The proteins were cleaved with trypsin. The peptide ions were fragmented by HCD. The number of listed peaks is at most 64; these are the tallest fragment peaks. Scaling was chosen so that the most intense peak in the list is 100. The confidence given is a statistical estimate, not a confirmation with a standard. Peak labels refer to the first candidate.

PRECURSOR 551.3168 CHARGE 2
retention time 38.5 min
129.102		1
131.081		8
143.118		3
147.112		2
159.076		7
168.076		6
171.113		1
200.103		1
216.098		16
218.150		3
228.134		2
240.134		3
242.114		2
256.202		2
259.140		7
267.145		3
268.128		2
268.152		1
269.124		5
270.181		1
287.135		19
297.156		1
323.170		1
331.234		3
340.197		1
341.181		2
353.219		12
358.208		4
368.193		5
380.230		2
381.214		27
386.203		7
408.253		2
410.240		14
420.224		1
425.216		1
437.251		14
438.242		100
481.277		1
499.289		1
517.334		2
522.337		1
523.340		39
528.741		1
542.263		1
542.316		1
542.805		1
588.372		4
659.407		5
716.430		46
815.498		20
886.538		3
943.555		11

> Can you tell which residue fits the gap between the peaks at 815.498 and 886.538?
With a residue mass of 71.037, alanine (A) matches the gap of 71.040.

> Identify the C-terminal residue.
Lysine, i.e. K.

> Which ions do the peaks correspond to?
147.112: y1+ | 218.150: y2+ | 331.234: y3+ | 517.334: y5+ | 588.372: y6+ | 659.407: y7+ | 716.430: y8+ | 815.498: y9+ | 408.253: y9++ | 886.538: y10+ | 943.555: y11+ | 159.076: b2+ | 216.098: b3+ | 287.135: b4+ | 386.203: b5+ | 129.102: y1-H2O+ | 499.289: y12-NH3++ | 269.124: b4-H2O+ | 368.193: b5-H2O+ | 425.216: b6-H2O+ | 131.081: a2+ | 259.140: a4+ | 358.208: a5+ | 542.316: precursor-H2O++ | 542.805: precursor-NH3++ | 143.118: AV-CO internal | 171.113: AV internal | 200.103: AGA internal | 228.134: GAV internal

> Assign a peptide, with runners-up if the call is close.
SAGAVGAASVIAK (prob. 99%)

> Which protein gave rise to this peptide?
BY PROTMAP: gi|342319919|gb|EGU11864.1| Pre-mRNA-processing ATP-dependent RNA helicase PRP5 [Rhodotorula glutinis ATCC 204091] (FGENESH: predicted gene_2.226, A0A0K3CDE0, Rhodotorula toruloides), residues 1078 to 1090; it is shared, with other genes numbering 3.

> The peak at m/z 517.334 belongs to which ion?
m/z 517.334 is identified as y5+, representing the last 5 residues (SVIAK), charge 1+.